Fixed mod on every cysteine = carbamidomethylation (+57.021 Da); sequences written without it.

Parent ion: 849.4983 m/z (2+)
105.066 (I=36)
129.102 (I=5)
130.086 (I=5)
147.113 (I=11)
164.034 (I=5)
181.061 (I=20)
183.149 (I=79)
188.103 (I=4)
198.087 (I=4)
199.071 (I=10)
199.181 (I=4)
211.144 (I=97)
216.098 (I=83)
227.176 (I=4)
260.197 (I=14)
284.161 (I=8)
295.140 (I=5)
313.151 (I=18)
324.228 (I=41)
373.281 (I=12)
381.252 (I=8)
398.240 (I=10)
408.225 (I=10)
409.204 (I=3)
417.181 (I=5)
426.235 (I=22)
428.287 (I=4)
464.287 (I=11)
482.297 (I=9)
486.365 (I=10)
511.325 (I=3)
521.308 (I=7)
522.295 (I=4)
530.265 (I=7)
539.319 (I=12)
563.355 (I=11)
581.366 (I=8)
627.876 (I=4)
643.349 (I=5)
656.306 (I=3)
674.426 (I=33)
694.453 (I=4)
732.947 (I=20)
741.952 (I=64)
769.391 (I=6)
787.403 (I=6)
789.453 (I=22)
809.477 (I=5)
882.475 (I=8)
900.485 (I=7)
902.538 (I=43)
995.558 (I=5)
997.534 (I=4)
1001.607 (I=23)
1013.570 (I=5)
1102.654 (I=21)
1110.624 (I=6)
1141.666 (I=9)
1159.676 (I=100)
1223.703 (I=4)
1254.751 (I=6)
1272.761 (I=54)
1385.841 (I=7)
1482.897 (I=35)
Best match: SQPLLGTVIDGMLLLK
Confidence: confident, 99%
Modified residues: none
Monoisotopic mass: 1696.9797 Da
Share of listed intensity explained: 85%
Taxon: Homo sapiens
Observed mass: 1696.982 Da
Residues whose order the peaks leave open: S1-Q2, G11-M12
Peak assignments: 129.102 [y(1)-H2O], 130.086 [y(1)-NH3], 147.113 [y(1)], 183.149 [internal PL-CO], 188.103 [a(2)], 198.087 [b(2)-H2O], 199.071 [b(2)-NH3], 199.181 [internal LL-CO], 211.144 [internal PL], 216.098 [b(2)], 227.176 [internal LL], 260.197 [y(2)], 295.140 [b(3)-H2O], 313.151 [b(3)], 324.228 [internal PLL], 373.281 [y(3)], 381.252 [internal PLLG], 398.240 [a(4)], 408.225 [b(4)-H2O], 409.204 [b(4)-NH3], 417.181 [internal IDGM], 426.235 [b(4)], 482.297 [internal PLLGT], 486.365 [y(4)], 511.325 [a(5)], 521.308 [b(5)-H2O], 522.295 [b(5)-NH3], 539.319 [b(5)], 581.366 [internal PLLGTV], 627.876 [y(12)-H2O^2], 674.426 [y(6)], 732.947 [y(14)-H2O^2], 741.952 [y(14)^2], 789.453 [y(7)], 902.538 [y(8)], 1001.607 [y(9)], 1102.654 [y(10)], 1141.666 [y(11)-H2O], 1159.676 [y(11)], 1254.751 [y(12)-H2O], 1272.761 [y(12)], 1385.841 [y(13)], 1482.897 [y(14)]

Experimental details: The sample is from Homo sapiens. Recorded for this sample: method: Q Exactive, LC-MS/MS. The experiment used HCD for fragmentation.